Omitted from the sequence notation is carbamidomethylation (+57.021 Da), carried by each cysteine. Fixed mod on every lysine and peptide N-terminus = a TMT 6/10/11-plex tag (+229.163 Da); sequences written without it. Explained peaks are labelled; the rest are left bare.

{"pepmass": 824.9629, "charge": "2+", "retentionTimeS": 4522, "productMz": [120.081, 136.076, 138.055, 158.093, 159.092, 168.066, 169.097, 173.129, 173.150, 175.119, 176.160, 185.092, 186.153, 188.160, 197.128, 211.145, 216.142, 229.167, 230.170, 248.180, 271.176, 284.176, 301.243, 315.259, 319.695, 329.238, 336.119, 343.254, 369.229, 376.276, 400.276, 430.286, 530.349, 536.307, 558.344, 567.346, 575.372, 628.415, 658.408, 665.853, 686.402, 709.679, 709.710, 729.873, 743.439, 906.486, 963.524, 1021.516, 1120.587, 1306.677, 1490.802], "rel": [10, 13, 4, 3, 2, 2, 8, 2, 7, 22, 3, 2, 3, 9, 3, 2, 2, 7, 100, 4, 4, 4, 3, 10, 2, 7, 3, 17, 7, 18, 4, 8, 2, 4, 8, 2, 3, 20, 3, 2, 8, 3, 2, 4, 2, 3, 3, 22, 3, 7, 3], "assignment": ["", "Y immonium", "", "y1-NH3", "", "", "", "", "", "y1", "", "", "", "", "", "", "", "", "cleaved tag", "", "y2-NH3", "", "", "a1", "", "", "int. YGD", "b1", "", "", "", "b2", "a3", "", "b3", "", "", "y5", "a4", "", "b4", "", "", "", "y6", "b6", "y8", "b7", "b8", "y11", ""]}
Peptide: LSQQYGDVLQIR
Confidence: secure
Runners-up: n/a
Mods: only the fixed ones
Chemical formula: C70[13C]4H122N19[15N]O22
Calculated mass: 1647.9147 Da
Mass error: -2.1 ppm
Share of listed intensity explained: 65%
Bonds covered: 8 of 11

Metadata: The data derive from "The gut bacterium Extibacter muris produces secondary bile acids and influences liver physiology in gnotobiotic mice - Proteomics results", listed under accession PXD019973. Sample species: Mus musculus. Sample conditions: material: liver. For digestion, trypsin was used. Instrument | Q Exactive HF.